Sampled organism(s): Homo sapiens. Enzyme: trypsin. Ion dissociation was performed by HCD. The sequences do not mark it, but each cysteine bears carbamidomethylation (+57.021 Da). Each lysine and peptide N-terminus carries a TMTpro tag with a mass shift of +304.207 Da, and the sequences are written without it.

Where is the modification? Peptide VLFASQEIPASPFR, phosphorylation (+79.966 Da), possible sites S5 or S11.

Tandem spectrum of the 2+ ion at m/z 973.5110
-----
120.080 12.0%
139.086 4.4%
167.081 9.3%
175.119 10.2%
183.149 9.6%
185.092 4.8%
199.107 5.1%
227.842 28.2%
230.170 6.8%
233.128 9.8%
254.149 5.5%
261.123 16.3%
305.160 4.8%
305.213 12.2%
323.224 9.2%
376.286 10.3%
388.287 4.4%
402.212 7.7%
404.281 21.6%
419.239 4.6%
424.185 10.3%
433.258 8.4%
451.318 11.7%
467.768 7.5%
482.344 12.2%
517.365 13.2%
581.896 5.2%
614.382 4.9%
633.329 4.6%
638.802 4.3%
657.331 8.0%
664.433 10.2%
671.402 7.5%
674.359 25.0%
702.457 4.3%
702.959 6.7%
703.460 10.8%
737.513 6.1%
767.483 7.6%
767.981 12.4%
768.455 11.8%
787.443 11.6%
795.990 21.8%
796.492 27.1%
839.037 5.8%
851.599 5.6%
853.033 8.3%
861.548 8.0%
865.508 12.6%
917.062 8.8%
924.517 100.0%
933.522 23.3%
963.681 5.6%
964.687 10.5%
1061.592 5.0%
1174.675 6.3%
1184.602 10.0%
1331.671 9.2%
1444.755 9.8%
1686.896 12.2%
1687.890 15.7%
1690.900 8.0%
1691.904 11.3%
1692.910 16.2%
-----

The signal assigned to y6 at 674.359 and y7 at 787.443 is compatible with S5 and not with S11. Assigned site S5: VLFAS[+79.9663]QEIPASPFR.

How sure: 99%
Fragment assignments:
120.080 → imm. F
175.119 → y1
305.160 → y2-NH3
305.213 → intact tag
376.286 → a1
402.212 → y3-NH3
404.281 → b1
419.239 → y3
517.365 → b2
657.331 → y6-NH3
664.433 → b3
674.359 → y6
787.443 → y7
924.517 → parent-H3PO4²⁺
1061.592 → b7-H3PO4
1174.675 → b8-H3PO4
1184.602 → y11-H3PO4
1331.671 → y12-H3PO4
1444.755 → y13-H3PO4